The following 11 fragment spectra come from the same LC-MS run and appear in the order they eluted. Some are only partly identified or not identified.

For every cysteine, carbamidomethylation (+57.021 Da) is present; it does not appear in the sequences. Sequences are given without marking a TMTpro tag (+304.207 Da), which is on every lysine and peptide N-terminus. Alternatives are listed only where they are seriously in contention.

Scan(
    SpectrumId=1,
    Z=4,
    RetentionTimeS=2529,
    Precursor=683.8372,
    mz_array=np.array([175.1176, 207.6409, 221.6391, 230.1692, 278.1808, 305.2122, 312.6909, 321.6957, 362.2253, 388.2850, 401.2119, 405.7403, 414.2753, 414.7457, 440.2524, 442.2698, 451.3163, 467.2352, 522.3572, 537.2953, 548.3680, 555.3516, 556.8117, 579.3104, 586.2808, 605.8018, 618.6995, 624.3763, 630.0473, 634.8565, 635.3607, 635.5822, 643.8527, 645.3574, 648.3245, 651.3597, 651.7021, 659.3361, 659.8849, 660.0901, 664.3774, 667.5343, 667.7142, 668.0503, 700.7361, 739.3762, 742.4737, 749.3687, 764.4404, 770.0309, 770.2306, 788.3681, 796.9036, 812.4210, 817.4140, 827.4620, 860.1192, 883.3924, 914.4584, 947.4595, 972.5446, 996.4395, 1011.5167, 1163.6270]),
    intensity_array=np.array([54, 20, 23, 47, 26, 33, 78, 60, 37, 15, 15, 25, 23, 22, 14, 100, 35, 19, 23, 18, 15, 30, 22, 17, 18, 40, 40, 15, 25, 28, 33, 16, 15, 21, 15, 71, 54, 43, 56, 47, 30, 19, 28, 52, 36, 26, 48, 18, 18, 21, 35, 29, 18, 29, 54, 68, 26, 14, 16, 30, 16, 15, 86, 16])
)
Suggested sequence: HLSVSSQNPGRSS[Phospho]PPPGYVPER
Estimated confidence: likely
Lower-ranked matches: HLSVSSQNPGRS[Phospho]SPPPGYVPER (unlikely)
Peak identities (best match): 175.1176 -> y1; 221.6391 -> b1^2; 278.1808 -> b2^2; 305.2122 -> cleaved tag; 312.6909 -> b3-18^2; 321.6957 -> b3^2; 362.2253 -> b4-18^2; 401.2119 -> y3; 405.7403 -> b5-18^2; 414.2753 -> a1; 414.7457 -> b5^2; 442.2698 -> b1; 555.3516 -> b2; 579.3104 -> b8^2; 624.3763 -> b3-18; 659.3361 -> precursor-98^4; 739.3762 -> y14-98^2; 788.3681 -> y14^2; 812.4210 -> b13-98^2; 817.4140 -> y7; 914.4584 -> y8; 947.4595 -> y18-98^2; 996.4395 -> y18^2; 1011.5167 -> y9

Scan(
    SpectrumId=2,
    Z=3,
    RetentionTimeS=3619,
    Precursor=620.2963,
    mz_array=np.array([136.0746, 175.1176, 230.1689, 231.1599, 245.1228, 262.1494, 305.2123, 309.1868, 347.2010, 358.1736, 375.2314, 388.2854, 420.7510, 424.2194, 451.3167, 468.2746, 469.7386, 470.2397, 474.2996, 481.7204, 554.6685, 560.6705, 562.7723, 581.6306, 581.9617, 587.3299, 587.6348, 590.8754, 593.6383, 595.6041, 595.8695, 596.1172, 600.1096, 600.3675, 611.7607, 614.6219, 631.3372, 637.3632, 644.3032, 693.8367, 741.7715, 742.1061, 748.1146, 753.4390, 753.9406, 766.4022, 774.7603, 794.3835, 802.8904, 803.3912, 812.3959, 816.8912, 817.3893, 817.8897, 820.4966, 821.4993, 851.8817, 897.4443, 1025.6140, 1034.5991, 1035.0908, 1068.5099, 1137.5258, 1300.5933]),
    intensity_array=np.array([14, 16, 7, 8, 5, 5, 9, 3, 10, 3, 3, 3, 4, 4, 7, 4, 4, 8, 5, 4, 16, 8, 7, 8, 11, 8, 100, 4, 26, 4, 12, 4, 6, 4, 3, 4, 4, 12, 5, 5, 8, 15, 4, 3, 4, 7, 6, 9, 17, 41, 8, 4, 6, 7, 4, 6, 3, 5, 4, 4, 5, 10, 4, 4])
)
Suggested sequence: RYS[Phospho]GNMEYVISR
Estimated confidence: confident
Lower-ranked matches: none close
Monoisotopic mass: 1857.8769 Da
Explained intensity: 43%
Bonds covered: 9 of 11
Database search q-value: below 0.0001
Peak identities: 136.0746 -> imm. Y; 175.1176 -> y1; 231.1599 -> b1^2; 245.1228 -> y2-17; 262.1494 -> y2; 305.2123 -> cleaved tag; 347.2010 -> b3-98^2; 375.2314 -> y3; 474.2996 -> y4; 481.7204 -> b5^2; 562.7723 -> b7-98^2; 587.6348 -> precursor-98^3; 611.7607 -> b7^2; 614.6219 -> precursor-17^3; 637.3632 -> y5; 644.3032 -> b8-98^2; 693.8367 -> b9-98^2; 766.4022 -> y6; 897.4443 -> y7; 1068.5099 -> y9; 1137.5258 -> y10-98; 1300.5933 -> y11-98

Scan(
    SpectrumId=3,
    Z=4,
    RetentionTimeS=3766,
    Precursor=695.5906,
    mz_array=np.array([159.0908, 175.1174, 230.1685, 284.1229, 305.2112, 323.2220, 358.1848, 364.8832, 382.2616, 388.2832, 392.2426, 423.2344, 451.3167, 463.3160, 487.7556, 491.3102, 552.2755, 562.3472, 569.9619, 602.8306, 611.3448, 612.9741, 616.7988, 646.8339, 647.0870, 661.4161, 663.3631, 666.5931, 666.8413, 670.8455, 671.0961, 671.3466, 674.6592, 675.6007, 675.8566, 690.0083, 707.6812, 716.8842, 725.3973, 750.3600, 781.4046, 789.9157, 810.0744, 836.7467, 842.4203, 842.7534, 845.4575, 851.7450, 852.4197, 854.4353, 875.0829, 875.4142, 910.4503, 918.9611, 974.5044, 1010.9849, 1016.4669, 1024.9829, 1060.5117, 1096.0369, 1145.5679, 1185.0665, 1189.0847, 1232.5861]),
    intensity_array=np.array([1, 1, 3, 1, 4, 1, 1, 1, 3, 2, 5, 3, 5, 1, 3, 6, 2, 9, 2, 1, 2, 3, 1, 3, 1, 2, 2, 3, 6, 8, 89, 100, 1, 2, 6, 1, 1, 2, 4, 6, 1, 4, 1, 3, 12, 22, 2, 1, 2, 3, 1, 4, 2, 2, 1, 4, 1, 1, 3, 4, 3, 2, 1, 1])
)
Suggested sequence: SVAVS[Phospho]DEEEVEEEAERRK
Estimated confidence: confident
Lower-ranked matches: none close
Monoisotopic mass: 2778.3570 Da
Explained intensity: 72%
Bonds covered: 13 of 17
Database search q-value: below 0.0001
Peak identities: 305.2112 -> cleaved tag; 364.8832 -> y6^3; 382.2616 -> y3^2; 392.2426 -> b1; 451.3167 -> y1; 463.3160 -> a2; 491.3102 -> b2; 562.3472 -> b3; 569.9619 -> y11^3; 602.8306 -> y7-17^2; 611.3448 -> y7^2; 612.9741 -> y12^3; 661.4161 -> b4; 671.0961 -> precursor-98^4; 671.3466 -> precursor-98^4 13C; 675.8566 -> y8^2; 716.8842 -> y9-17^2; 725.3973 -> y9^2; 781.4046 -> y10-17^2; 789.9157 -> y10^2; 845.4575 -> b6-98; 854.4353 -> y11^2; 910.4503 -> y12-17^2; 918.9611 -> y12^2; 974.5044 -> b7-98; 1010.9849 -> y14-98^2; 1060.5117 -> y15-98^2; 1096.0369 -> y16-98^2; 1145.5679 -> y17-98^2; 1232.5861 -> b9-98

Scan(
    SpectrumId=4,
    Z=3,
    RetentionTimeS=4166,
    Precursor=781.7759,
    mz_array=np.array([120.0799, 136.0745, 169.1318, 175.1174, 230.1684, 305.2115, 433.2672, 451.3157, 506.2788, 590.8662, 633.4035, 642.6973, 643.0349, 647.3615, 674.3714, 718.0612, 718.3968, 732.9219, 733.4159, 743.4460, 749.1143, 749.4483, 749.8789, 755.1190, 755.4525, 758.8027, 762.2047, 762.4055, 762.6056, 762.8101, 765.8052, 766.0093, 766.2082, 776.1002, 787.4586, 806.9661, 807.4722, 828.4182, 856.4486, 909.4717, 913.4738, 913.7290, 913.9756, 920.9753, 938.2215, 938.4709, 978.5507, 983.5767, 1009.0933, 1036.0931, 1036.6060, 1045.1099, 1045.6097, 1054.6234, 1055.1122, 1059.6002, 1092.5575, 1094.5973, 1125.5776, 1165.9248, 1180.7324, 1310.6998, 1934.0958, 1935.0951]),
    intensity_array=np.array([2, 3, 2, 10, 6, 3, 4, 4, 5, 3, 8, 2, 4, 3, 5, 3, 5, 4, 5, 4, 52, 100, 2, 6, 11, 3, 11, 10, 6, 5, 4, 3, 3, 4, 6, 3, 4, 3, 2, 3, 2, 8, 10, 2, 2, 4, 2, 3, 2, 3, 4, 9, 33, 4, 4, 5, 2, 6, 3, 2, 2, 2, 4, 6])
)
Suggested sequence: SKGS[Phospho]DKDFVIVR
Estimated confidence: possible
Lower-ranked matches: S[Phospho]KGSDKDFVIVR (possible)
Peak identities (best match): 120.0799 -> imm. F; 175.1174 -> y1; 590.8662 -> y7^2; 633.4035 -> y5; 749.1143 -> precursor-98^3; 749.4483 -> precursor-98^3 13C; 776.1002 -> precursor-17^3; 806.9661 -> b7-98^2; 807.4722 -> b7-98^2 13C; 920.9753 -> b8-17^2; 1180.7324 -> y7; 1934.0958 -> y11-18; 1935.0951 -> y11-17

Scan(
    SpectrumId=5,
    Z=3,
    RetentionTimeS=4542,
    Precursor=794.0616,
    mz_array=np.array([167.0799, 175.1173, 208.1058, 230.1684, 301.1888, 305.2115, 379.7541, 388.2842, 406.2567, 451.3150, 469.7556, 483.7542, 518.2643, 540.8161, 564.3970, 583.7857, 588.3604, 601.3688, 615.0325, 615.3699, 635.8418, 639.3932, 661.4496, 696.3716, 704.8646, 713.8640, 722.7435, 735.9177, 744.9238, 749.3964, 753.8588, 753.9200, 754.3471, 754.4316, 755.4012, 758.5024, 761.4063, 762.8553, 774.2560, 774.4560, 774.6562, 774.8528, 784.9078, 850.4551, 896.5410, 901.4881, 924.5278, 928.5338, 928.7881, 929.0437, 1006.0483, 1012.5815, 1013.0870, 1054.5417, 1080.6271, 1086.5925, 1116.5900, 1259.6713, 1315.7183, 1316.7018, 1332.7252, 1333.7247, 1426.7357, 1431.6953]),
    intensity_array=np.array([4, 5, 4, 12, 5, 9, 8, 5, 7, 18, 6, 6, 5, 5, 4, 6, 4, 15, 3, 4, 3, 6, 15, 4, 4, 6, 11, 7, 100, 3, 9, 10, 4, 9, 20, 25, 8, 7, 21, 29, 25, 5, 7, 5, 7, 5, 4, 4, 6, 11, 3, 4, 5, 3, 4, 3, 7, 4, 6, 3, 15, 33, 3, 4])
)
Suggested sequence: RAS[Phospho]PGLS[Phospho]MPSSSPPIK
Estimated confidence: possible
Lower-ranked matches: RAS[Phospho]PGLSMPSSS[Phospho]PPIK (possible); RAS[Phospho]PGLSMPSS[Phospho]SPPIK (unlikely)
Peak identities (best match): 301.1888 -> b3-98^2; 305.2115 -> cleaved tag; 379.7541 -> y4^2; 451.3150 -> y1; 483.7542 -> b6^2; 518.2643 -> b7-98^2; 564.3970 -> y2; 583.7857 -> b8-98^2; 601.3688 -> b3-98; 661.4496 -> y3; 758.5024 -> y4; 761.4063 -> precursor-98^3; 762.8553 -> b12-98^2; 1316.7018 -> y10-98

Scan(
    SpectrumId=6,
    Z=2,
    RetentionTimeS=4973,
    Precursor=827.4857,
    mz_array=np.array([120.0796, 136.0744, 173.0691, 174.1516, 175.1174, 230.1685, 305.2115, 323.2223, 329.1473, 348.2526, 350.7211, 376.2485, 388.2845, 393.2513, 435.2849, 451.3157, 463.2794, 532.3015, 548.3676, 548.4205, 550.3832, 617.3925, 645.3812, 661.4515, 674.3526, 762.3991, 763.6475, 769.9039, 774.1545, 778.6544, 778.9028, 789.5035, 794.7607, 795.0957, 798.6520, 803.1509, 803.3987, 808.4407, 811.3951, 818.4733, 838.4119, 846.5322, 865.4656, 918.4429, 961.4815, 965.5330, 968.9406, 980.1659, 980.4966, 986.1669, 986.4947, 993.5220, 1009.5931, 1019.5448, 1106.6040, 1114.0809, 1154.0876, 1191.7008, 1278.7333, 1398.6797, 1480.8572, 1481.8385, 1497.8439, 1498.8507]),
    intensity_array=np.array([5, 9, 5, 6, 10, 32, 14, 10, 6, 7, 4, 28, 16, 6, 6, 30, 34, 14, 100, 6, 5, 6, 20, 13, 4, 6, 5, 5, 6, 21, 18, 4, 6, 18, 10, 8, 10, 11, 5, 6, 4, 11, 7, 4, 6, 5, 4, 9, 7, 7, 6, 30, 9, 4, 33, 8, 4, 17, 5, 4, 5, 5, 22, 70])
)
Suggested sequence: AFGVEGQLPK
Estimated confidence: possible
Lower-ranked matches: AFGVEGQPLK (unlikely)
Peak identities (best match): 120.0796 -> imm. F; 305.2115 -> cleaved tag; 348.2526 -> a1; 376.2485 -> b1; 451.3157 -> y1; 548.3676 -> y2; 661.4515 -> y3; 789.5035 -> y4; 808.4407 -> b5; 846.5322 -> y5; 865.4656 -> b6; 965.5330 -> a7; 993.5220 -> b7; 1106.6040 -> b8; 1278.7333 -> y9

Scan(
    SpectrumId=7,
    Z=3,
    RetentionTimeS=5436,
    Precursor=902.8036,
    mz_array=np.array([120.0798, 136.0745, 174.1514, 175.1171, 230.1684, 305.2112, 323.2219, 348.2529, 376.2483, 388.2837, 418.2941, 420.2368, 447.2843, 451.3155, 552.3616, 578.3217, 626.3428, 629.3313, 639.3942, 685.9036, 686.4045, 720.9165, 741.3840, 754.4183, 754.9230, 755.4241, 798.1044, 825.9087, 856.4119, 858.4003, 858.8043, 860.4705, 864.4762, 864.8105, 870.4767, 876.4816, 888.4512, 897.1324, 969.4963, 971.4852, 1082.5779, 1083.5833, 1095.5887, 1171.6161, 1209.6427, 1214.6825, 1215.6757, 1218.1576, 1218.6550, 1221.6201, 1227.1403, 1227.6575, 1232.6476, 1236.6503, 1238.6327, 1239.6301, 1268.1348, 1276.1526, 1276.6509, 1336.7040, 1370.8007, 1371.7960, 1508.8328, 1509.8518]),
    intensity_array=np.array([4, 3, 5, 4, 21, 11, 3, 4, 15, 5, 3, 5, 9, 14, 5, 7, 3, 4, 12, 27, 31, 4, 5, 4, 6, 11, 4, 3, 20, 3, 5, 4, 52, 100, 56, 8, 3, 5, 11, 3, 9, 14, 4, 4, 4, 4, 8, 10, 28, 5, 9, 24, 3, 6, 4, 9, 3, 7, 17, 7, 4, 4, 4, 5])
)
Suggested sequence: AAMYDIISS[Phospho]PSKDSTK
Estimated confidence: likely
Lower-ranked matches: AAMYDIIS[Phospho]SPSKDSTK (unlikely)
Peak identities (best match): 136.0745 -> imm. Y; 305.2112 -> cleaved tag; 348.2529 -> a1; 376.2483 -> b1; 447.2843 -> b2; 451.3155 -> y1; 552.3616 -> y2; 578.3217 -> b3; 639.3942 -> y3; 685.9036 -> y7^2; 686.4045 -> y7^2 13C; 741.3840 -> b4; 754.4183 -> y4; 856.4119 -> b5; 897.1324 -> precursor-17^3; 969.4963 -> b6; 1082.5779 -> b7; 1238.6327 -> b9-98; 1370.8007 -> y7; 1371.7960 -> y7 13C

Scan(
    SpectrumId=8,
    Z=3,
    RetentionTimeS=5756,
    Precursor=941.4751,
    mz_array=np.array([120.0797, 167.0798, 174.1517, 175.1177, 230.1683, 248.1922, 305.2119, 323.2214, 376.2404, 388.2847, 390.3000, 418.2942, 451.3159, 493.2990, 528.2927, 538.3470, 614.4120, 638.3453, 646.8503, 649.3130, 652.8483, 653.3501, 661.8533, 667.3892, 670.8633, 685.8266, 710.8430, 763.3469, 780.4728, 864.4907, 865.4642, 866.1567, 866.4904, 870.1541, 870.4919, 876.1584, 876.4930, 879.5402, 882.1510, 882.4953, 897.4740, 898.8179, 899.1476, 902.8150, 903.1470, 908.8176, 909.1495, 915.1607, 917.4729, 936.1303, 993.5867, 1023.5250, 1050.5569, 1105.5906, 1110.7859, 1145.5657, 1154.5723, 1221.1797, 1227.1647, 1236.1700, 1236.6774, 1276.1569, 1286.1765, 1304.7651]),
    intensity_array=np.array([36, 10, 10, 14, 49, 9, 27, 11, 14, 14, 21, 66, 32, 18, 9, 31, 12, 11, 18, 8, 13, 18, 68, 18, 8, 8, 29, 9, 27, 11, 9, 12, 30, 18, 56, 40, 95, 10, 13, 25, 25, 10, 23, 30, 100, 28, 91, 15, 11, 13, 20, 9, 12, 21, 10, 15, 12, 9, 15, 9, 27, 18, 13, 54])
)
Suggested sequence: LPNNSS[Phospho]RPST[Phospho]PTINVLESK
Estimated confidence: unlikely
Lower-ranked matches: LPNNS[Phospho]SRPST[Phospho]PTINVLESK (unlikely); LPNNS[Phospho]SRPS[Phospho]TPTINVLESK (unlikely); LPNNSS[Phospho]RPS[Phospho]TPTINVLESK (unlikely)
Peak identities (best match): 305.2119 -> cleaved tag; 390.3000 -> a1; 418.2942 -> b1; 451.3159 -> y1; 528.2927 -> b7-98^2; 538.3470 -> y2; 667.3892 -> y3; 710.8430 -> b10-98^2; 780.4728 -> y4; 864.4907 -> y13-98^2; 879.5402 -> y5; 908.8176 -> precursor-98^3; 993.5867 -> y6; 1304.7651 -> y9

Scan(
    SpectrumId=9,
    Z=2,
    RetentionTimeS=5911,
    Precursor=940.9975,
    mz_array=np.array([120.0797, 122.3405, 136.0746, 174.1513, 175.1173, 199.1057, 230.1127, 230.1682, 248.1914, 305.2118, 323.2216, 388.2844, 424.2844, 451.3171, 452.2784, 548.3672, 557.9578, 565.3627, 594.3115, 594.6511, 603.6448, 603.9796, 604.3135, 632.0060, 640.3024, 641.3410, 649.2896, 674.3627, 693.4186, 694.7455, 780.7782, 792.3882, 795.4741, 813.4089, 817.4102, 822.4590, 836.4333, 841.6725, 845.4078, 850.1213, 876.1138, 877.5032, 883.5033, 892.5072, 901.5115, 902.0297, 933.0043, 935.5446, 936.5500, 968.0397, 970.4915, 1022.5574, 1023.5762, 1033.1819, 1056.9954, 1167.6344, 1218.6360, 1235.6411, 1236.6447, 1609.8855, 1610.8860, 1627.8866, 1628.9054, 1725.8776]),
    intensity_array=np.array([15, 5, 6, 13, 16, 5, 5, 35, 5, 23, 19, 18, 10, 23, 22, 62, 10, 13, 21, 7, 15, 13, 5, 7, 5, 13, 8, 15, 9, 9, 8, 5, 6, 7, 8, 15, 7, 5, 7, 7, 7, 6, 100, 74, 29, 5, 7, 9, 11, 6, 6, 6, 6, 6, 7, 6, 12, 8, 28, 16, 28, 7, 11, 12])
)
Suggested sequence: FIQELSGSS[Phospho]PK
Estimated confidence: likely
Lower-ranked matches: FIQELSGS[Phospho]SPK (unlikely); FIQELS[Phospho]GSSPK (unlikely)
Peak identities (best match): 120.0797 -> imm. F; 305.2118 -> cleaved tag; 424.2844 -> a1; 451.3171 -> y1; 452.2784 -> b1; 548.3672 -> y2; 565.3627 -> b2; 693.4186 -> b3; 822.4590 -> b4; 935.5446 -> b5; 1235.6411 -> b9-98

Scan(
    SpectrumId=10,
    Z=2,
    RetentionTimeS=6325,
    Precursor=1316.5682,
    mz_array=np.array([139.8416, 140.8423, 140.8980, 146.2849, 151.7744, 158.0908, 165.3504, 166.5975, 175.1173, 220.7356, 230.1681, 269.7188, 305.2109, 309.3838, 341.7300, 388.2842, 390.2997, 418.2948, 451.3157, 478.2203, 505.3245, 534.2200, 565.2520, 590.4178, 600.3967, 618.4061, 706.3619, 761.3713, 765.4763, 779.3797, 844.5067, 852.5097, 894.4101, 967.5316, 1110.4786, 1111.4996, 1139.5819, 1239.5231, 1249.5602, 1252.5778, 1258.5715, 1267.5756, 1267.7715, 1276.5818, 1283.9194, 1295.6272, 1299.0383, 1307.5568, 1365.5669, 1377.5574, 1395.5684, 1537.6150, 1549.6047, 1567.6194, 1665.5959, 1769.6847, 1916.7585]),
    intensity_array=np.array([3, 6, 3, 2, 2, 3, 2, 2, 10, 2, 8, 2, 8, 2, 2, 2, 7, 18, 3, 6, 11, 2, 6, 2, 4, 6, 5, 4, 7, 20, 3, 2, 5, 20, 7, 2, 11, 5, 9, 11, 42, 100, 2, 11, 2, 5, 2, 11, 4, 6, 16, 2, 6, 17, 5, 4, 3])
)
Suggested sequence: LSLFSDGDSS[Phospho]ESEDTLSSSER
Estimated confidence: possible
Lower-ranked matches: LSLFSDGDS[Phospho]SESEDTLSSSER (possible)
Peak identities (best match): 158.0908 -> y1-17; 175.1173 -> y1; 305.2109 -> cleaved tag; 390.2997 -> a1; 418.2948 -> b1; 478.2203 -> y4; 505.3245 -> b2; 565.2520 -> y5; 590.4178 -> a3; 600.3967 -> b3-18; 618.4061 -> b3; 761.3713 -> y7-18; 765.4763 -> b4; 779.3797 -> y7; 852.5097 -> b5; 894.4101 -> y8; 967.5316 -> b6; 1110.4786 -> y10; 1139.5819 -> b8; 1239.5231 -> y11; 1267.5756 -> precursor-98^2; 1295.6272 -> b10-98; 1307.5568 -> precursor-18^2; 1395.5684 -> y13-98; 1567.6194 -> y15-98; 1665.5959 -> y15; 1769.6847 -> y17-98; 1916.7585 -> y18-98

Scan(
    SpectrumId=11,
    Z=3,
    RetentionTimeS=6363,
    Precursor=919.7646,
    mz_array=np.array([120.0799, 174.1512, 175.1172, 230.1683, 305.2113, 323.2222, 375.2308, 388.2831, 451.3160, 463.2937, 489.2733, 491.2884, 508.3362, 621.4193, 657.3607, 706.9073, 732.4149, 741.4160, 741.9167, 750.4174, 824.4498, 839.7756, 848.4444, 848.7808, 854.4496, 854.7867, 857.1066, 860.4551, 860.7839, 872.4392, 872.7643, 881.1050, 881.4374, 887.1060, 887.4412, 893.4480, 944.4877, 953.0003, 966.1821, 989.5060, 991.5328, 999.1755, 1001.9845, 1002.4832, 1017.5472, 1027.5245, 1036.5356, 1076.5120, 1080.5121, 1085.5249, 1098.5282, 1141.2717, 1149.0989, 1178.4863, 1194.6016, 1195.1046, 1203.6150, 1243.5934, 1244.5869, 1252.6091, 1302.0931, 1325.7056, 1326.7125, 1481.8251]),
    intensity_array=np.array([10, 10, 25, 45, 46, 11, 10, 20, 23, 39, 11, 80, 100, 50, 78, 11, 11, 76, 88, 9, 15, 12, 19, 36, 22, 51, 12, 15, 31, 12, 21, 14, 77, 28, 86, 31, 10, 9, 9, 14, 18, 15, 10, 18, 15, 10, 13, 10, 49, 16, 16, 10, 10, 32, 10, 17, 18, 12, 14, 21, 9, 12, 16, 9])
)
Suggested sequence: WPFSGKTS[Phospho]PPCS[Phospho]PANLSR
Estimated confidence: likely
Lower-ranked matches: WPFS[Phospho]GKTSPPCS[Phospho]PANLSR (unlikely)
Peak identities (best match): 120.0799 -> imm. F; 175.1172 -> y1; 305.2113 -> cleaved tag; 375.2308 -> y3; 463.2937 -> a1; 489.2733 -> y4; 491.2884 -> b1; 657.3607 -> y6; 706.9073 -> b7^2; 741.4160 -> b8-98^2; 741.9167 -> b8-98^2 13C; 887.1060 -> precursor-98^3; 887.4412 -> precursor-98^3 13C; 1001.9845 -> b12-98^2; 1002.4832 -> b12-98^2 13C; 1080.5121 -> y10-98; 1178.4863 -> y10; 1481.8251 -> b8-98

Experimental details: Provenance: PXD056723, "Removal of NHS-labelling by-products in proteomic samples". The study covers Homo sapiens and Bos taurus. Experimental condition: strain: Expi293; material: cell line tryptic peptides; treatment: pooled quench conditions; extract: phosphopeptide enriched (Zr IMAC); pooled channels: Tris, hydroxylamine, methylamine quench. Digested with trypsin. Fragmentation: HCD; instrument: Orbitrap Ascend.